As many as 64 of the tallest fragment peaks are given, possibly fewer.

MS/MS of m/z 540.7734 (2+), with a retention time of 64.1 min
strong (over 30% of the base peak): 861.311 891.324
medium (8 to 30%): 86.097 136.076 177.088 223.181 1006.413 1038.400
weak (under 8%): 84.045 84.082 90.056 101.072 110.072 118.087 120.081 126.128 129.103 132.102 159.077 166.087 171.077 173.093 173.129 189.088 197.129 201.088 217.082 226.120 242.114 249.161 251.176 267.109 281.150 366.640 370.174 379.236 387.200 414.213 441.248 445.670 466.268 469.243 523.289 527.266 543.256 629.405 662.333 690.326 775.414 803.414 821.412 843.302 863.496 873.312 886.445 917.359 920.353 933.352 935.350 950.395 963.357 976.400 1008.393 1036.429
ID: YLHEFLTSA
Confidence: 0.99
PTMs: none
Mass error: +3.2 ppm
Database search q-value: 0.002
Species: Homo sapiens
Observed mass: 1079.532 Da
Peak identities: 90.056 [y1]; 177.088 [y2]; 414.213 [b3]; 543.256 [b4]; 690.326 [b5]; 803.414 [b6]; 159.077 [y2-H2O]; 886.445 [b7-H2O]; 249.161 [a2]; 662.333 [a5]; 775.414 [a6]; 84.045 [imm(E-H2O)]; 86.097 [imm(L/I)]; 110.072 [imm(H)]; 120.081 [imm(F)]; 136.076 [imm(Y)]

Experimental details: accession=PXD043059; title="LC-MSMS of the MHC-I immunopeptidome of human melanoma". The sample originates from Homo sapiens. Protease treatment was omitted before the peptides were measured. Measurements were performed with orbitrap as the instrument.